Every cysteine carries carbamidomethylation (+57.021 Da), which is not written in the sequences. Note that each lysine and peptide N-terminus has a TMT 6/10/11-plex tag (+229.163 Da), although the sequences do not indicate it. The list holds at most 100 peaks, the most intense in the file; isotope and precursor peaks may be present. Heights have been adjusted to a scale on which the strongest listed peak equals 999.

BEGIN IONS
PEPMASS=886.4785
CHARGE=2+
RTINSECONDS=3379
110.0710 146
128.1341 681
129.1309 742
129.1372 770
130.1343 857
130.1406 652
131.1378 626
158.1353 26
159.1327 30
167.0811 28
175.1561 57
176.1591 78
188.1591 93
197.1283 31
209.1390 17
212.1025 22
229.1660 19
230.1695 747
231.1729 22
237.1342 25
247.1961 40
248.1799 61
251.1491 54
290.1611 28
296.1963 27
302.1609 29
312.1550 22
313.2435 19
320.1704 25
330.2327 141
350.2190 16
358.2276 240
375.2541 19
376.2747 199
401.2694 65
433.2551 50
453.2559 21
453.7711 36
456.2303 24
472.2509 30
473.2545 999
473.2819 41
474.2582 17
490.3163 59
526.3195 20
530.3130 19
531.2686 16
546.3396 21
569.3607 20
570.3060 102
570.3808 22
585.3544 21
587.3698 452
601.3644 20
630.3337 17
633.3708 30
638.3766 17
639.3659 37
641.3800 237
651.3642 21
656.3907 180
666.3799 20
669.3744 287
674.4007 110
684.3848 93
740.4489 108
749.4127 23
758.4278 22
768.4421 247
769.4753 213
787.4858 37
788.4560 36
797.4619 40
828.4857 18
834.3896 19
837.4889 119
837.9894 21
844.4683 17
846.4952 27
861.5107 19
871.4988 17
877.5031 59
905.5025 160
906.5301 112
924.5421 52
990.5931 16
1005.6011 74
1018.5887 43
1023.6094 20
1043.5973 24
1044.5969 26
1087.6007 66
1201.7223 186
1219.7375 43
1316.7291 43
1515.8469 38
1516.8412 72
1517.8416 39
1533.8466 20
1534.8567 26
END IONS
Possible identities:
* QDPVVHLS[Phospho]PNK, near certain
Modifications: phosphorylation on S8; Formula: C70[13C]8H129N18[15N]2O24P; Precursor mass error: -0.6 ppm; Share of listed intensity explained: 85%; Source protein: Signal-induced proliferation-associated 1-like protein 1 (SIPA1L1, O43166); Measured neutral mass: 1770.942 Da
Fragment matches: b2 at 473.2545, reporter at 130.1343, reporter at 129.1372, intact tag at 230.1695, reporter at 129.1309, reporter at 128.1341, reporter at 130.1406, reporter at 131.1378, y3 at 587.3698, b4 at 669.3744, b5 at 768.4421, b1 at 358.2276, a4 at 641.3800, y5-H3PO4 at 769.4753, y1 at 376.2747, y9-H3PO4 at 1201.7223, y4-H3PO4 at 656.3907, b6 at 905.5025, imm(H) at 110.0710, a1 at 330.2327, precursor-H3PO4²⁺ at 837.4889, y6-H3PO4 at 906.5301, a5 at 740.4489, b3 at 570.3060, y7-H3PO4 at 1005.6011, b8-H3PO4 at 1087.6007, y2 at 490.3163, a6 at 877.5031, HL internal at 251.1491, PVVH internal at 433.2551, b7 at 1018.5887, y6-H3PO4²⁺ at 453.7711, PV internal at 197.1283, PVV internal at 296.1963, VH internal at 237.1342, b2-NH3 at 456.2303, DPV internal at 312.1550, intact tag 13C at 231.1729, PN internal at 212.1025, PVVHL internal at 546.3396, b4-H2O at 651.3642, precursor-H3PO4²⁺ 13C at 837.9894, b6²⁺ at 453.2559, y3-H2O at 569.3607, y9-H3PO4²⁺ at 601.3644, VH-CO internal at 209.1390, b2 13C at 474.2582, VHL internal at 350.2190, a7 at 990.5931

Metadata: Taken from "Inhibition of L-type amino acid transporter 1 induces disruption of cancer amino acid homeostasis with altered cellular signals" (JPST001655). Sample species: Homo sapiens. Conditions of this sample: material: biliary tract cancer cells; strain: KKU-213; time: 30 min; extract: Fe(III)-IMAC phosphopeptide enrichment. Protease: trypsin. Instrument: Q Exactive.